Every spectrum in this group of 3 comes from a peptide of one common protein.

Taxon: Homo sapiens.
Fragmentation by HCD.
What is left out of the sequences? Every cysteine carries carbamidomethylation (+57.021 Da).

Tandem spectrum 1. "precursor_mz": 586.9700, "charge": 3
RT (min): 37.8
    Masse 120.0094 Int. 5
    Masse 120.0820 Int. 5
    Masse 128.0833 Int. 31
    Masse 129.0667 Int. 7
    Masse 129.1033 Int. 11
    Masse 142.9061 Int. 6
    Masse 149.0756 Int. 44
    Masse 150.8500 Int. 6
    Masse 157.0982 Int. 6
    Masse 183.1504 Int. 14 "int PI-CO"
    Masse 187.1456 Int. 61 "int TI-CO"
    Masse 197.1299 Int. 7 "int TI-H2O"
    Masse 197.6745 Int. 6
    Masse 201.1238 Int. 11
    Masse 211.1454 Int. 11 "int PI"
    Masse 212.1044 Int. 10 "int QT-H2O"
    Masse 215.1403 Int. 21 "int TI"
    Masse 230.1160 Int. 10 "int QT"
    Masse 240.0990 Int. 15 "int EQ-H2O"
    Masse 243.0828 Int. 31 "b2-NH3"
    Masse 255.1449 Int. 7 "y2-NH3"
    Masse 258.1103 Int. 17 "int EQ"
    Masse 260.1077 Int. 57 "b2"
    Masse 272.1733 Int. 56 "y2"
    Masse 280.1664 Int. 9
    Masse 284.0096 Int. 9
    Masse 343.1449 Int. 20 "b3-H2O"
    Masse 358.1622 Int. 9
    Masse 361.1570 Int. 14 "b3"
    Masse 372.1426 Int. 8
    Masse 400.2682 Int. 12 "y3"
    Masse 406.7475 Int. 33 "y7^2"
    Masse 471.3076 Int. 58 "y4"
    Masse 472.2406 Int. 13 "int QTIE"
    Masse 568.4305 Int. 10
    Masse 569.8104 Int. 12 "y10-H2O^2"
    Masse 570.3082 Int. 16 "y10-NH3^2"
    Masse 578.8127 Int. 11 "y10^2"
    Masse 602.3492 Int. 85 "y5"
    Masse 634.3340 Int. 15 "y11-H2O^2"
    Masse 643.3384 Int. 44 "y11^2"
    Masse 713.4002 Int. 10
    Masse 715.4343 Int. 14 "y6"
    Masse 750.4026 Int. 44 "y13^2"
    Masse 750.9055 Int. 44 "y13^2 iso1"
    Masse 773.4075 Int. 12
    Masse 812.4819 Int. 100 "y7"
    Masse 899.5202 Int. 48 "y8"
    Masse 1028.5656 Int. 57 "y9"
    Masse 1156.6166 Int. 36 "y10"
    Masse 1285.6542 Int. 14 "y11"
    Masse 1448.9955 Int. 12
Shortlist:
#1 MQTIEQESPIMAKPR - 0.99

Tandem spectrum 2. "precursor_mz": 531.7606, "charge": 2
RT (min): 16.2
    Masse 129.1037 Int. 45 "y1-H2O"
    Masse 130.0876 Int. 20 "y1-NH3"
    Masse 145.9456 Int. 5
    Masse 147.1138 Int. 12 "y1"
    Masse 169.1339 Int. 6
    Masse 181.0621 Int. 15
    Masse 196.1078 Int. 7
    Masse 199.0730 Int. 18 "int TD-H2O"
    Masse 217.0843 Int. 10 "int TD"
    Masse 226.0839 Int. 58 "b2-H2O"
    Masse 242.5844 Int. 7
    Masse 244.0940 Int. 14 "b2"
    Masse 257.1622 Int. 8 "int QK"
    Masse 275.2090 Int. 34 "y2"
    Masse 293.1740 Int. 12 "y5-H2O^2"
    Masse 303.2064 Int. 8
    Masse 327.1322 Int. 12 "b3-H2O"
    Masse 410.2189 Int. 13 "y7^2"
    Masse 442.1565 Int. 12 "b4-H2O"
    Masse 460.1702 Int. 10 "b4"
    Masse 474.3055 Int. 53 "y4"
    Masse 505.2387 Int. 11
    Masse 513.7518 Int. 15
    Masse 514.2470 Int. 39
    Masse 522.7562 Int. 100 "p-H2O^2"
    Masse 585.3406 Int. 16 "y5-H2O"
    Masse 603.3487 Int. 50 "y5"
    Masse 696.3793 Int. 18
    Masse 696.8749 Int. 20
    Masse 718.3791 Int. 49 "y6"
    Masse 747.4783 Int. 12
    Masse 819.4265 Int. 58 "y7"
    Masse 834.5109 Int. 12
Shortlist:
#1 ENTDEAQKK - 0.99

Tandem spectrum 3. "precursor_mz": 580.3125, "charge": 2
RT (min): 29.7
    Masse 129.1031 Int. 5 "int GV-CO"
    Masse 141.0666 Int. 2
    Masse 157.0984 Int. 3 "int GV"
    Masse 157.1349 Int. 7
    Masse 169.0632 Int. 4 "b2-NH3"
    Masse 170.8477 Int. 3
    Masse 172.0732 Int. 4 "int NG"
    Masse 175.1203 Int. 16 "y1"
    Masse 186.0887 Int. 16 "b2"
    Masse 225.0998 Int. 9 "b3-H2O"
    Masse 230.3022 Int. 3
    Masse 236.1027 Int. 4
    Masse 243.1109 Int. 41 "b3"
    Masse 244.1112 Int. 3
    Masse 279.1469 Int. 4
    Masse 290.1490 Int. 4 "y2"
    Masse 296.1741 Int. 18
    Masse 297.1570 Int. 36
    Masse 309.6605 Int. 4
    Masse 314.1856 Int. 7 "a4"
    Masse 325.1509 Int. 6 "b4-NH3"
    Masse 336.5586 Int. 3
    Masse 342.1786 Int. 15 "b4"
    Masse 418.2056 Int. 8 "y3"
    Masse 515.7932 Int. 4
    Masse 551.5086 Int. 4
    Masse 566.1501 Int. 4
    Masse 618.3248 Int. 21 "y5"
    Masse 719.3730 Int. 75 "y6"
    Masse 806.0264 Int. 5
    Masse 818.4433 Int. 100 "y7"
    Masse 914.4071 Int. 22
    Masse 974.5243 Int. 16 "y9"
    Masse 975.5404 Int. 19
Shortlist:
#1 ANGVVTSIQDR - 0.99

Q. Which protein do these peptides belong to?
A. ADP-ribosylation factor GTPase-activating protein 3 (ARFGAP3, Q9NP61).

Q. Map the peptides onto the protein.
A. MQTIEQESPIMAKPR (324-338), ENTDEAQKK (412-420), ANGVVTSIQDR (503-513).

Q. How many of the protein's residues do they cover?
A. 7% of the sequence (35 out of 516 residues).